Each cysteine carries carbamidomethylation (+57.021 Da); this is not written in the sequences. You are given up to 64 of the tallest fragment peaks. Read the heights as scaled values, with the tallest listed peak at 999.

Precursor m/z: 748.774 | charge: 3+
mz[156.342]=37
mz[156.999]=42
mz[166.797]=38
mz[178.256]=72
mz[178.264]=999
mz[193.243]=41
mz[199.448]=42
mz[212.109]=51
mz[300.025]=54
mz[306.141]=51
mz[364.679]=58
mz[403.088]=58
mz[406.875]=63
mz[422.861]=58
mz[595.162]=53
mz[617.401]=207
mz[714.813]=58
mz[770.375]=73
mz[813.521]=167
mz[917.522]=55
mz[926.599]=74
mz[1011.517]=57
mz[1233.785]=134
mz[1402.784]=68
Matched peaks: 813.521 = y7, 926.599 = y8, 1233.785 = y11, 617.401 = y11^2, 770.375 = b7, 1011.517 = b9
Sequence: NVLNSQNLQPPIIPLFPVIK (0.60)
Measured neutral mass: 2243.300 Da

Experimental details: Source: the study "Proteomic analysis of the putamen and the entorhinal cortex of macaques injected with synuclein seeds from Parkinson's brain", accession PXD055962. Sample details: organism: Papio (baboon). The digesting enzyme was trypsin. Acquired on Orbitrap Fusion Lumos with HCD.